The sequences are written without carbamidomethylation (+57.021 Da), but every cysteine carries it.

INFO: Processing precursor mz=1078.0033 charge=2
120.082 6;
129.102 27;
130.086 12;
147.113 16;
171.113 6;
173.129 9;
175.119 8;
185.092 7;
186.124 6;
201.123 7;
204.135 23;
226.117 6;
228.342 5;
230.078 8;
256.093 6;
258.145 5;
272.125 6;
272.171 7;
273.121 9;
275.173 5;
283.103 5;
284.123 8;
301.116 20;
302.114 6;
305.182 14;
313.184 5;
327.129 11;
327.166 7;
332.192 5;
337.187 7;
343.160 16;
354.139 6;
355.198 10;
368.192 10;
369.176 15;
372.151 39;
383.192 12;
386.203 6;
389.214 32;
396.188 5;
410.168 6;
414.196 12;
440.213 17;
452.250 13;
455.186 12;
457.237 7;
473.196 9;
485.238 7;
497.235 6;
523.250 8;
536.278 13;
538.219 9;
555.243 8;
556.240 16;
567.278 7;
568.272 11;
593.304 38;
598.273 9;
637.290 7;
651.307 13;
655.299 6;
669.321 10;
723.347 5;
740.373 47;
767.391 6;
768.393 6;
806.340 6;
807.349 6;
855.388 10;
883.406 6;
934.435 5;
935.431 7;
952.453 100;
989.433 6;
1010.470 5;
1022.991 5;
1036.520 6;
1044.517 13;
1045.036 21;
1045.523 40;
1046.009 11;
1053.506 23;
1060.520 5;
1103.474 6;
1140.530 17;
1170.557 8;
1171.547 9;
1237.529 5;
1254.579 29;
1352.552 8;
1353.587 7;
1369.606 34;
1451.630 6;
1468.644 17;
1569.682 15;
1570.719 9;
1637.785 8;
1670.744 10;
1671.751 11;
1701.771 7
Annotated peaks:
- 952.45: y(9)
- 740.37: y(7)
- 593.30: y(6)
- 1369.61: y(13)
- 389.21: y(4)
- 1254.58: y(12)
- 129.10: y(1)-H2O
- 1053.51: y(10)
- 301.12: int. GGDA
- 1468.64: y(14)
- 1140.53: y(11)
- 343.16: b(4)
- 147.11: y(1)
- 536.28: y(5)
- 130.09: y(1)-NH3
- 414.20: b(5)
- 1671.75: y(16) iso1
- 568.27: b(7)-H2O
- 669.32: b(8)-H2O
- 1670.74: y(16)
- 855.39: y(8)
- 173.13: int. TV-CO
- 230.08: int. N[+0.9840]N
- 1352.55: y(13)-NH3
- 485.24: b(6)
- 457.24: a(6)
- 201.12: int. TV
- 935.43: y(9)-NH3
- 768.39: b(9)-H2O
- 120.08: immonium F
- 1451.63: y(14)-NH3
- 883.41: b(10)-H2O
- 386.20: a(5)
- 171.11: b(2)
- 934.44: y(9)-H2O
- 396.19: b(5)-H2O
- 1237.53: y(12)-NH3
- 332.19: y(3)
- 258.15: y(2)-NH3
- 275.17: y(2)
- 723.35: y(7)-NH3
Shortlist:
#1 IGGDAATTVN[+0.9840]NSTPDFGFGGQK: strong, 95%
Elemental formula: C92H139N25O35
Calculated monoisotopic mass: 2153.9865 Da
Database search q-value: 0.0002
Taxon: Homo sapiens
Residues the ladder does not order: I1-G2, G3-D4

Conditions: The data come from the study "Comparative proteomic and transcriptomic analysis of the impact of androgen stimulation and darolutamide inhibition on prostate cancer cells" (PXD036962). Sample origin: Homo sapiens. Experimental condition: strain: VCaP; material: prostate cancer cell line. Digestion was done with trypsin. Which instrument and fragmentation? Q Exactive Plus and HCD.